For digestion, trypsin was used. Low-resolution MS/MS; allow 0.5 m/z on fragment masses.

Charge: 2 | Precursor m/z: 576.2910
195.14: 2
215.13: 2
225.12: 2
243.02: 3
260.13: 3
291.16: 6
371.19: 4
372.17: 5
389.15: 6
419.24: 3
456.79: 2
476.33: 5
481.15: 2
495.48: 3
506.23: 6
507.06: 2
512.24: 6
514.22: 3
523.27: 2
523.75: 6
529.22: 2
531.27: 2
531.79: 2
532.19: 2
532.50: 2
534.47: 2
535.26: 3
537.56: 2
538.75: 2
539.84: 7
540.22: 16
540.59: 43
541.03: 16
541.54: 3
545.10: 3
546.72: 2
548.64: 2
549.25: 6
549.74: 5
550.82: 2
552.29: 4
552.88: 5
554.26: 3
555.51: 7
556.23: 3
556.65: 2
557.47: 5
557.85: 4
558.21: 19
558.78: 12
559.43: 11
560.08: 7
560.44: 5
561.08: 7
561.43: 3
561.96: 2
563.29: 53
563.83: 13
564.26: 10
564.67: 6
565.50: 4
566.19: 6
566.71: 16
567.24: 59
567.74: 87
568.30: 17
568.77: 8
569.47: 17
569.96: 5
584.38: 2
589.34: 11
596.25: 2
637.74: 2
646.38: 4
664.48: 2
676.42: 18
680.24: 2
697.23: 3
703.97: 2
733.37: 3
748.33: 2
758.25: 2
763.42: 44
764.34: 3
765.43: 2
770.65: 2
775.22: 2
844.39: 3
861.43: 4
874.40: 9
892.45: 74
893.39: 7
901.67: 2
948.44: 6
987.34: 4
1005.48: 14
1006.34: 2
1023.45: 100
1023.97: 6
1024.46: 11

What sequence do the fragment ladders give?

The precursor is at m/z 576.2910, its charge is 2+, and its neutral mass is 1150.567 Da.

y series, read from the C-terminus, starting from water plus a proton (19.018):
y(n) 291.16: +272.14 = an open gap
y(n) 419.24: +128.08 = K/Q
y(n) 506.23: +86.99 = S
y(n) 563.29: +57.06 = G
y(n) 676.42: +113.13 = L/I
y(n) 763.42: +87.00 = S
y(n) 892.45: +129.03 = E
y(n) 1023.45: +131.00 = M
Spacing between the final y ion and MH+: 128.12 = K/Q

b-ion ladder, read starting at the N-terminus, from a single proton (1.007):
b2 260.13: +259.12 = maybe C(+57.02) + V, or K/Q + M; order not shown
b3 389.15: +129.02 = E
b4 476.33: +87.18 = S
b5 589.34: +113.01 = L/I
b6 646.38: +57.04 = G
b7 733.37: +86.99 = S
b8 861.43: +128.06 = K/Q
b9 948.44: +87.01 = S
b10 1005.48: +57.04 = G
Final b -> MH+ less water: 128.08 = K/Q

Peptide matched to the spectrum: KMESLGSQSGK, computed mass 1150.565 Da. Telling L from I or K from Q takes more than these masses.

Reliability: 99%
Assigned peaks: b2 = 260.13, y3 = 291.16, b3-H2O = 371.19, b3-NH3 = 372.17, b3 = 389.15, y4 = 419.24, b4 = 476.33, y5 = 506.23, y5 13C = 507.06, y6 = 563.29, parent-H2O^2 = 567.24, b5 = 589.34, b6 = 646.38, y7 = 676.42, b7 = 733.37, y8 = 763.42, y8 13C = 764.34, b8-NH3 = 844.39, b8 = 861.43, y9-H2O = 874.40, y9 = 892.45, y9 13C = 893.39, b9 = 948.44, b10 = 1005.48, b10 13C = 1006.34, y10 = 1023.45